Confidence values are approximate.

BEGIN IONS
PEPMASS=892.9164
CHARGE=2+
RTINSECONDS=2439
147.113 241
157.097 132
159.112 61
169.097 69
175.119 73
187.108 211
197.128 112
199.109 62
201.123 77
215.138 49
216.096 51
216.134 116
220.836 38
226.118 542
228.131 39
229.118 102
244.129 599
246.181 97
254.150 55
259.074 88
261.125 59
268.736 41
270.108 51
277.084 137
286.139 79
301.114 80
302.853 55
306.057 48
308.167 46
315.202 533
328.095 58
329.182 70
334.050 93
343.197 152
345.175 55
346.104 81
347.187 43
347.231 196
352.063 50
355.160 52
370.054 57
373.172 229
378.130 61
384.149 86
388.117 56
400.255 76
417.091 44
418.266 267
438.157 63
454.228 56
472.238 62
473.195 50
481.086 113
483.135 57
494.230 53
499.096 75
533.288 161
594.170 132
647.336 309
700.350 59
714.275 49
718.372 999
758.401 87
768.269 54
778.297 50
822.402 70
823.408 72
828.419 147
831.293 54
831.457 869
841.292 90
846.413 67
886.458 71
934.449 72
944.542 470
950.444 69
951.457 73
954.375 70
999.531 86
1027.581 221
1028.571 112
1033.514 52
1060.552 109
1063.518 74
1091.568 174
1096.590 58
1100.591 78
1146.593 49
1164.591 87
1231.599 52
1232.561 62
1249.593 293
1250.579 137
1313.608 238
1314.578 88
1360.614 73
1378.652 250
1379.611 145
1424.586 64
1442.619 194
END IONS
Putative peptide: VSGVEC[Cysteinyl]M[Oxidation]IIANDATVK
ID confidence: 0.90
Alternatives: -
Mods: cysteinylation on C6 and oxidation on M7 | Intensity explained: 64% | Bond coverage: 14 of 15 | Taxon: Homo sapiens | Precursor neutral mass: 1783.818 Da
Peak identities:
y1	147.11
internal-GV	157.10
a2	159.11
b2-H2O	169.10
b2	187.11
internal-TV	201.12
a3	216.13
b3-H2O	226.12
internal-VE	229.12
b3	244.13
y2	246.18
internal-M[Oxidation]I	261.13
internal-GVE	286.14
internal-AND	301.11
a4	315.20
internal-EC[Cysteinyl]-H2O	334.05
b4	343.20
y3	347.23
internal-EC[Cysteinyl]	352.06
internal-C[Cysteinyl]M[Oxidation]	370.05
internal-SGVE	373.17
y4-H2O	400.26
y4	418.27
b5-H2O	454.23
b5	472.24
internal-EC[Cysteinyl]M[Oxidation]-H2O	481.09
internal-EC[Cysteinyl]M[Oxidation]	499.10
y5	533.29
y6	647.34
y7	718.37
y8	831.46
b7	841.29
y9	944.54
b8	954.38
y10-CH4SO	1027.58
y10	1091.57
y11-CH4SO	1249.59
y12	1442.62

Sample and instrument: Source species: Homo sapiens. Conditions of this sample: strain: A549; material: cells; extract: streptavidin pull-down of biotinylated proteins. Proteolysis was carried out with trypsin. Mass spectrometer Q Exactive HF, fragmentation HCD.